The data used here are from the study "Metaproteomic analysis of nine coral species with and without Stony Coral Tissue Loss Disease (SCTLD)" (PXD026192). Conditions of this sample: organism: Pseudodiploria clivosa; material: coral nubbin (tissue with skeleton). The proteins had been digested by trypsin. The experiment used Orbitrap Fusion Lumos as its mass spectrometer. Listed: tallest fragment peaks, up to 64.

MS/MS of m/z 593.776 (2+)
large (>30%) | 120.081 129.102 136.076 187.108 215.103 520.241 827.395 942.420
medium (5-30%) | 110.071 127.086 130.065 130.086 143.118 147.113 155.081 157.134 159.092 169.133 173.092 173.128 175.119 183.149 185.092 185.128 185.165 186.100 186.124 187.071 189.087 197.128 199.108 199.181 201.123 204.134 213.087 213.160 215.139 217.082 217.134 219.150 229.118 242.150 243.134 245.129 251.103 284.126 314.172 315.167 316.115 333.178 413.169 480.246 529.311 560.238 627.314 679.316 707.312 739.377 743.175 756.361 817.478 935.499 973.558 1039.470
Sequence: FPDAEFFQ[Deamidated]GK - very strong, 99%
Elemental formula: C57H75N11O17
Calculated monoisotopic mass: 1185.5342 Da
Cleavages seen: 9 of 9
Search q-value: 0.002
Observed mass: 1185.537 Da
Residues the ladder does not order: none
Peak identities: Imm-F 120.081, y1-18 129.102, y1-17 130.086, y1 147.113, internal PD-28 185.092, y2-18 186.124, internal DA 187.071, y2-17 187.108, y2 204.134, internal PD 213.087, a2 217.134, b2 245.129, internal PDA 284.126, y3-18 315.167, internal DAE 316.115, y3 333.178, internal PDAE 413.169, y4 480.246, y9^2 520.241, b5 560.238, y5 627.314, b6 707.312, y6 756.361, y7 827.395, y8 942.420, y9 1039.470